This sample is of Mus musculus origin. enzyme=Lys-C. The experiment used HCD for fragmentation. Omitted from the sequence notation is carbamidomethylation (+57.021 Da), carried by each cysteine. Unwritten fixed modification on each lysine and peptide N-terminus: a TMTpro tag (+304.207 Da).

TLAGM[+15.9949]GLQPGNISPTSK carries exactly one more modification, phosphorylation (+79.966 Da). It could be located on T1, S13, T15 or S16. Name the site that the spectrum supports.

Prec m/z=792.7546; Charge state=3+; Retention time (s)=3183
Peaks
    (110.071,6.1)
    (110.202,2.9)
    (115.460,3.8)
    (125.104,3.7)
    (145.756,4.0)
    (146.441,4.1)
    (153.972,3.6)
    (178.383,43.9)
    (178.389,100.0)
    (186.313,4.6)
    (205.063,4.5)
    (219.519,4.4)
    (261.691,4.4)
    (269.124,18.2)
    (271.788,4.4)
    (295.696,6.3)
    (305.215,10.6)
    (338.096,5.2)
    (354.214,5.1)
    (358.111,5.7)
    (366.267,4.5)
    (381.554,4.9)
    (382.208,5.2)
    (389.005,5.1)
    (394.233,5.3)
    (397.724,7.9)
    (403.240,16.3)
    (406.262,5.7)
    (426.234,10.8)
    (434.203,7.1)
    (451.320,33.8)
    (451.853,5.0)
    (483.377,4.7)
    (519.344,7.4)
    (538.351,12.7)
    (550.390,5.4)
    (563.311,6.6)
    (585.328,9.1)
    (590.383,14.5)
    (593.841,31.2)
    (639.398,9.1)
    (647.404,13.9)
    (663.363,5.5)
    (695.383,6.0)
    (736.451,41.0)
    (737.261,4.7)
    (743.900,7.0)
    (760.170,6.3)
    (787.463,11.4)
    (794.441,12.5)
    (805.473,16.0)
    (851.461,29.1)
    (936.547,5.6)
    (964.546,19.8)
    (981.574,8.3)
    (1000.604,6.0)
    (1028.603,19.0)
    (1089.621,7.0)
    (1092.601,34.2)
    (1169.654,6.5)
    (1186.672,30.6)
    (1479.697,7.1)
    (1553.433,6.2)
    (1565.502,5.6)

Site: S13. Peptide: TLAGM[+15.9949]GLQPGNIS[+79.9663]PTSK. Putting the modification on S13 matches y(3) at 639.398 and y(4) at 736.451; putting it on T15 does not. Evidence: y(2) at 538.351, y(3) at 639.398 and y(4) at 736.451. Fits S13. Does not fit S16. There is a fit between b(6) at 851.461, b(7) at 964.546 and b(8) at 1092.601 and S13, and none between b(6) at 851.461, b(7) at 964.546 and b(8) at 1092.601 and T1.

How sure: 0.99
Annotated peaks:
* 736.451 = y(4)
* 1092.601 = b(8)
* 451.320 = y(1)
* 593.841 = y(9)-H3PO4^2
* 1186.672 = y(9)-H3PO4
* 851.461 = b(6)
* 964.546 = b(7)
* 1028.603 = b(8)-CH4SO
* 269.124 = internal PGN
* 403.240 = y(5)-H3PO4^2
* 805.473 = y(5)-H3PO4
* 590.383 = b(3)
* 647.404 = b(4)
* 538.351 = y(2)
* 794.441 = b(5)
* 787.463 = b(6)-CH4SO
* 305.215 = cleaved tag
* 639.398 = y(3)
* 519.344 = b(2)
* 1089.621 = y(8)-H3PO4
* 406.262 = b(1)
* 936.547 = a(7)
* 382.208 = internal PGNI
* 205.063 = internal GM[+15.9949]